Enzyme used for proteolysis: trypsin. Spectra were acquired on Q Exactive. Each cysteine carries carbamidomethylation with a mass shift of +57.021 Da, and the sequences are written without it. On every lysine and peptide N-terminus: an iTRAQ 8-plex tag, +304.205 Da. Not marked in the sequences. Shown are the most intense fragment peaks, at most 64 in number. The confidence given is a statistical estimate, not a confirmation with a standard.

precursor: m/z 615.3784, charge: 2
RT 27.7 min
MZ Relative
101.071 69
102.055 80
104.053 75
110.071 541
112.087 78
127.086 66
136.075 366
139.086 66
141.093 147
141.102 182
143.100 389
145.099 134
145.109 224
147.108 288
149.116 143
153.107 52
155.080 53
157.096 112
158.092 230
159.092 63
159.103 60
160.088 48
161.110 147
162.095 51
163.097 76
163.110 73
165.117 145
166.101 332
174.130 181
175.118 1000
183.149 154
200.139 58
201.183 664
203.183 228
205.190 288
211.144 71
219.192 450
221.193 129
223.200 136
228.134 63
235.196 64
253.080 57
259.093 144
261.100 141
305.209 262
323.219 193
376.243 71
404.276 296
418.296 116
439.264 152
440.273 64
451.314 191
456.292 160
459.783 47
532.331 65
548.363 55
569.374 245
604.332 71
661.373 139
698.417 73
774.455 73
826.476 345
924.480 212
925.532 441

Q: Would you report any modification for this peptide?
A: Modifications to report: none.

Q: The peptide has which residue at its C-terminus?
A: Arginine, written R.

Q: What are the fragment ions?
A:
175.12  y1+
456.29  y4+
569.37  y5+
698.42  y6+
826.48  y7+
404.28  b1+
532.33  b2+
661.37  b3+
774.46  b4+
158.09  y1-NH3+
439.26  y4-NH3+
101.07  imm Q
102.06  imm E
112.09  imm R-NH3
305.21  tag ion

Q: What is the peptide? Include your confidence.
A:
1. VQELPLAR, probability 0.95

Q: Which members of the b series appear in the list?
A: b1, b2, b3 and b4.

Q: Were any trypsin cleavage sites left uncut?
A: None were missed.

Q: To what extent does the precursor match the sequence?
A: Calculated m/z 615.3796 implies an error of -1.9 ppm.